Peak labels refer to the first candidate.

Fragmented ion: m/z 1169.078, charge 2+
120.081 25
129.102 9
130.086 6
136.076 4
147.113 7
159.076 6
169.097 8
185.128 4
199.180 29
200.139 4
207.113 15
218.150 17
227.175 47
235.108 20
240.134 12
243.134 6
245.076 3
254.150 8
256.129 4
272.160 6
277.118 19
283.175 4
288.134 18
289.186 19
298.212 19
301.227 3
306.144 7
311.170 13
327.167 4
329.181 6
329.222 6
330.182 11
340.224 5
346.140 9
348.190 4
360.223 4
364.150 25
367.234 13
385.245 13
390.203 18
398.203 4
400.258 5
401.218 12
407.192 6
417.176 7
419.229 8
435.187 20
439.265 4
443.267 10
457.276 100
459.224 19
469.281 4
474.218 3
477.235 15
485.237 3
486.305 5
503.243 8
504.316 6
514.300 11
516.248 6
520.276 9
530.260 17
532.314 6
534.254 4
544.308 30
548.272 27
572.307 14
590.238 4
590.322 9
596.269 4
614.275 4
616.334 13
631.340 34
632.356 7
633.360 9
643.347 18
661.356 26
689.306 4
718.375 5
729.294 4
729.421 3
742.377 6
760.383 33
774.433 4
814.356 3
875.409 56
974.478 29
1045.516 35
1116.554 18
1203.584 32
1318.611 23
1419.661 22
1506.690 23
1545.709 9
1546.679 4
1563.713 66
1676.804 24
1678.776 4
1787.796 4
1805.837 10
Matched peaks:
ion	m/z
y1 +K	147.11
y2 +A	218.15
y3 +A	289.19
y4 +A	360.22
y5 +P	457.28
y6 +S	544.31
y7 +S	631.34
y8 +E	760.38
y9 +D	875.41
y10 +V	974.48
y11 +A	1045.52
y12 +A	1116.55
y13 +S	1203.58
y14 +D	1318.61
y15 +T	1419.66
y16 +S	1506.69
y17 +G	1563.71
y18 +L	1676.80
y19 +E	1805.84
b2 +LL	227.18
b3 +A	298.21
b4 +S	385.25
b5 +F	532.31
b6 +E	661.36
b7 +L	774.43
y1-H2O	129.10
y1-NH3	130.09
y2-H2O	200.14
y3-NH3	272.16
y8-H2O	742.38
y17-H2O	1545.71
y17-NH3	1546.68
b4-H2O	367.23
b5-H2O	514.30
b6-H2O	643.35
a2	199.18
a5	504.32
a6	633.36
int. AS	159.08
int. PA	169.10
int. LA	185.13
int. SF-CO	207.11
int. SF	235.11
int. PAA	240.13
int. EL	243.13
int. DE	245.08
int. SPA	256.13
int. FE	277.12
int. ASF-H2O	288.13
int. ASF	306.14
int. PAAA	311.17
int. SPAA	327.17
int. SAAV	329.18
int. SFE-H2O	346.14
int. SFE	364.15
int. FEL	390.20
int. LASF	419.23
int. ASFE	435.19
int. SFEL	477.24
immonium F	120.08
ID: LLASFELGSTDSAAVDESSPAAAK
Estimated probability: 99%
PTMs: none
Elemental formula: C100H161N25O39
Explained intensity: 80%
Cleavages seen: 22 of 23
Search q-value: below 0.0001
Neutral mass: 2336.141 Da

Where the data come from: Sample: Drosophila melanogaster. Peptides were produced with trypsin as the protease. Note that the data were acquired on Q Exactive with HCD fragmentation.